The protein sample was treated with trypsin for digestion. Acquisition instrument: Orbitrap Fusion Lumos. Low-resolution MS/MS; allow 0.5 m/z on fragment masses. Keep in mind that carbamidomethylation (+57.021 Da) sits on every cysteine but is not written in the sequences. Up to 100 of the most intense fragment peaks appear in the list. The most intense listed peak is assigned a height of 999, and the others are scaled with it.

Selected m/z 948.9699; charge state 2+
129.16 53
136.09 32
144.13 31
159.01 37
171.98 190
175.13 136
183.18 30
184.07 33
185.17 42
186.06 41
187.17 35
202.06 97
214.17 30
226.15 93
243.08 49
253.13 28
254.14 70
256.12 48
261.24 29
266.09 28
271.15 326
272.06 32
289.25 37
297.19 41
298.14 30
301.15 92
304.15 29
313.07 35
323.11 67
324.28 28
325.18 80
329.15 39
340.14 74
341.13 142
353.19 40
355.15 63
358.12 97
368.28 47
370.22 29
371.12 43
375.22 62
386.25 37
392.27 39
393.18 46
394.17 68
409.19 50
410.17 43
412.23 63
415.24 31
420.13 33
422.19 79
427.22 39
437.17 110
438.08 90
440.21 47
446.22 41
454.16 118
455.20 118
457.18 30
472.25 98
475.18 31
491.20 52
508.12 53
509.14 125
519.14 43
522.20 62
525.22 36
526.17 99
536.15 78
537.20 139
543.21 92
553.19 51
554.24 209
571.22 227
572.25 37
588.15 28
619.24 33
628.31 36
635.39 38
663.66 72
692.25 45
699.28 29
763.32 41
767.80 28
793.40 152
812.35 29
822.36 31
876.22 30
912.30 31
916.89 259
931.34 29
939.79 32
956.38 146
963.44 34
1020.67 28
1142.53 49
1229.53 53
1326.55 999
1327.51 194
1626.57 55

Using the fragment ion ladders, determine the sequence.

The precursor at m/z 948.9699, charge 2+, has a neutral mass of 1895.925 Da.

Start at 19.018 (water plus a proton) and follow the y series from the C-terminus:
y1 175.13: +156.11 = R
y2 304.15: +129.02 = E
y3 375.22: +71.07 = A
y4 522.20: +146.98 = F
y5 635.39: +113.19 = L/I
y7 793.40: +158.01 = a gap (could be A + S, or G + T, in either order)
y8 956.38: +162.98 = Y
y9 1142.53: +186.15 = W
y10 1229.53: +87.00 = S
y11 1326.55: +97.02 = P
Interval from the last y ion to the full peptide (MH+): 570.38 = a stretch of undetermined residues

From a start of one proton (1.007), the b ions read from the N-terminal end:
b2 171.98: +170.97 = a gap (could be G + N, in either order)
b3 271.15: +99.17 = V
b4 358.12: +86.97 = S
b5 472.25: +114.13 = N
b6 571.22: +98.97 = V

Putting the steps together: [170.97 Da]VSNVPSWY[158.01 Da]LFAER. This is not a full sequence. Mass does not tell L from I, so L stands for either.

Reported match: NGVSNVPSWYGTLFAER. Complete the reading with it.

NG accounts for the 170.97 gap (calc. 171.064).
GT accounts for the 158.01 gap (calc. 158.069).
Whole peptide: calculated 1895.917 Da, measured 1895.925.

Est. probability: 0.99
Fragment ions:
175.13 y1 +R
304.15 y2 +E
375.22 y3 +A
522.20 y4 +F
635.39 y5 +L
793.40 y7 +GT
956.38 y8 +Y
1142.53 y9 +W
1229.53 y10 +S
1326.55 y11 +P
171.98 b2 +NG
271.15 b3 +V
358.12 b4 +S
472.25 b5 +N
571.22 b6 +V
253.13 b3-H2O
254.14 b3-NH3
340.14 b4-H2O
341.13 b4-NH3
454.16 b5-H2O
553.19 b6-H2O
554.24 b6-NH3
144.13 a2
243.08 a3
543.21 a6
136.09 imm Y
159.01 imm W
572.25 b6 13C
1327.51 y11 13C